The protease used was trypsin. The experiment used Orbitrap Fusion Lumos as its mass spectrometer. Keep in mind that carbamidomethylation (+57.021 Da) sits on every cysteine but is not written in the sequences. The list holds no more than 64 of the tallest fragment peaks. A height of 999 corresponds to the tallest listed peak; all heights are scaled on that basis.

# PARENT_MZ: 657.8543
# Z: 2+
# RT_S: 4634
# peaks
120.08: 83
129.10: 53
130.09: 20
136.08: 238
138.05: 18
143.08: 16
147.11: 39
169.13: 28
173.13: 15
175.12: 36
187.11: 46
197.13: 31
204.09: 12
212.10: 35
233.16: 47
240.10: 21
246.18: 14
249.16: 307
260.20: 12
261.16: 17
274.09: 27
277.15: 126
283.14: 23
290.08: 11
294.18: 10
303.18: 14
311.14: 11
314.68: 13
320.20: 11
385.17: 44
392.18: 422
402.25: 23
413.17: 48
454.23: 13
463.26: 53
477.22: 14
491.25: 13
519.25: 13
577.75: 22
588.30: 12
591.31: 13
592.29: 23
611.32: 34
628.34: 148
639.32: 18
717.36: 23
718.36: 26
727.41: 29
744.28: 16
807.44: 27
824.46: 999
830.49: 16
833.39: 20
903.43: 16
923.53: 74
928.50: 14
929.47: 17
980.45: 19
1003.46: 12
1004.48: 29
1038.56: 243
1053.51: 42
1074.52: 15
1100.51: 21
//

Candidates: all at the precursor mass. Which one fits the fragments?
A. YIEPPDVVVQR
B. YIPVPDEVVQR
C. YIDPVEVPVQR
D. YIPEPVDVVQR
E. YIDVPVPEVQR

Candidate E.

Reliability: 99%
Peak annotations: y1 +R at 175.12, y2 +Q at 303.18, y3 +V at 402.25, y5 +PE at 628.34, y5^2 at 314.68, y6 +V at 727.41, y7 +P at 824.46, y8 +V at 923.53, y9 +D at 1038.56, b2 +YI at 277.15, b3 +D at 392.18, b4 +V at 491.25, b5 +P at 588.30, y5-17 at 611.32, y7-17 at 807.44, a2 at 249.16, a4 at 463.26, internal-VP-28 at 169.13, internal-VP at 197.13, internal-PVP at 294.18, internal-PEVQ at 454.23, immonium Y at 136.08